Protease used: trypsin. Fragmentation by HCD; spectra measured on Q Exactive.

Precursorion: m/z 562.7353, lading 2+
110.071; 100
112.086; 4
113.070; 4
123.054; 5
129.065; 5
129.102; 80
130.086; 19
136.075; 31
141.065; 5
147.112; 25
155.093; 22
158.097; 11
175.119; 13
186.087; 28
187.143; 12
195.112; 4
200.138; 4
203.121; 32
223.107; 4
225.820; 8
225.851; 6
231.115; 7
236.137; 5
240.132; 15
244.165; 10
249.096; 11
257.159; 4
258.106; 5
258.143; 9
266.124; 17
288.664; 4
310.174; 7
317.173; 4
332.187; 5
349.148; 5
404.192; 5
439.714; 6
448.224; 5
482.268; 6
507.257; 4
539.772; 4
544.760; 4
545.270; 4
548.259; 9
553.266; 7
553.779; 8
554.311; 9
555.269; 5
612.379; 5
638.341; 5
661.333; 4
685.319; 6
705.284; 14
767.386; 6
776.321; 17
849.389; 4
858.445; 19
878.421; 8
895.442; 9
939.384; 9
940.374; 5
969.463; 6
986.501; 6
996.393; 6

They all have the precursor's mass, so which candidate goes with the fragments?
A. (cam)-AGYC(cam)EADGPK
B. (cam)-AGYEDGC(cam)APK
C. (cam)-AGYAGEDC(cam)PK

Option C. The b and y ion matches total 8 for A, 8 for B and 10 for C.

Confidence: fairly high
Marked peaks: 129.065 = b1; 129.102 = y1-H2O; 130.086 = y1-NH3; 136.075 = Y immonium; 147.112 = y1; 186.087 = b2; 244.165 = y2; 258.106 = int. AGE; 349.148 = b3; 404.192 = y3; 705.284 = y6; 776.321 = y7; 939.384 = y8; 996.393 = y9